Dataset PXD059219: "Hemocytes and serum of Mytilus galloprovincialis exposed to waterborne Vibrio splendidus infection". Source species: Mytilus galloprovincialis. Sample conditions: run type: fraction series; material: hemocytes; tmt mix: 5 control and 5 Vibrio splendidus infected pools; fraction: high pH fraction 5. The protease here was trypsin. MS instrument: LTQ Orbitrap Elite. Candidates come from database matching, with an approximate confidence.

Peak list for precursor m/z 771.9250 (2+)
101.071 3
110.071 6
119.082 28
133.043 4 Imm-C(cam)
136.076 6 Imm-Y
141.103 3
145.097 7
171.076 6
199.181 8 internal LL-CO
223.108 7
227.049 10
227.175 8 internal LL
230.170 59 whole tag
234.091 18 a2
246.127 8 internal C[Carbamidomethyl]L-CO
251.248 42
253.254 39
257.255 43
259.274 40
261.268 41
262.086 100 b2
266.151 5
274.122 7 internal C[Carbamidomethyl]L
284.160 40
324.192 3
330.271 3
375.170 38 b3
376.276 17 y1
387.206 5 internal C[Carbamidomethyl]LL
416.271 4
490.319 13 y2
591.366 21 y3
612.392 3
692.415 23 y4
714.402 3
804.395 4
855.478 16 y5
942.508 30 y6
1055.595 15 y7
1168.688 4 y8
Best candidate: TC[Carbamidomethyl]LLISYTTNK[TMT6plex]
P(correct): 99%
PTMs: carbamidomethylation on C2 and a TMT 6/10/11-plex tag on K11; Elemental formula: C65[13C]4H116N15[15N]O21S; Theoretical neutral mass: 1541.8326 Da; Bond coverage: 9 of 10; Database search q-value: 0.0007; From protein: Cell division control protein 42 (MGAL_10B017043, A0A8B6BFM8); Observed mass: 1541.835 Da